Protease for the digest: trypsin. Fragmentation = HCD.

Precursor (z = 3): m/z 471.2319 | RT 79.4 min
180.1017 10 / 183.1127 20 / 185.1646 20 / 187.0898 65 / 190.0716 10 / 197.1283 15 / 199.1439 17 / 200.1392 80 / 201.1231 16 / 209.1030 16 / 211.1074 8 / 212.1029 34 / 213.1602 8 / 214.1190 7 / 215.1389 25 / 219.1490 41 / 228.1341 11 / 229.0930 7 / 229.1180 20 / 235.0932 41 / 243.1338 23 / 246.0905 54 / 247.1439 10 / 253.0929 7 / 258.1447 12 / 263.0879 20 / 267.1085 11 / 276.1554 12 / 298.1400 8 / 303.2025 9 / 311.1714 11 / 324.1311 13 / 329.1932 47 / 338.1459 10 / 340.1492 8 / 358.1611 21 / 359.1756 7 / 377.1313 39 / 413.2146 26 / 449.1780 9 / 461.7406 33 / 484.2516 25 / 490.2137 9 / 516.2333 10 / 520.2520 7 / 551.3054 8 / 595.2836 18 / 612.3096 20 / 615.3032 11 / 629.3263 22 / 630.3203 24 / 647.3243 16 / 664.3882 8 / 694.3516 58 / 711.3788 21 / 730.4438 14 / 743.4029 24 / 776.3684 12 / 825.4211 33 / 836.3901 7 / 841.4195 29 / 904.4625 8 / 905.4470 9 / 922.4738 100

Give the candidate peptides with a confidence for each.
- MMNIPNVQAHEK 99%

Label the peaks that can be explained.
{"y2 +EK": 276.16, "y3 +H": 413.21, "y4 +A": 484.25, "y5 +Q": 612.31, "y6 +V": 711.38, "y7 +N": 825.42, "y8 +P": 922.47, "y8 2+": 461.74, "b2 +MM": 263.09, "b3 +N": 377.13, "b4 +I": 490.21, "y2-H2O": 258.14, "y5-NH3": 595.28, "y6-NH3": 694.35, "y8-H2O": 904.46, "y8-NH3": 905.45, "a2": 235.09, "int PNV": 311.17, "int AHE": 338.15, "int MNI": 359.18, "int PNVQAH": 647.32}

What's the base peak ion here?
The peak at m/z 922.4738 is y8: the last 8 residues (PNVQAHEK), charge 1+.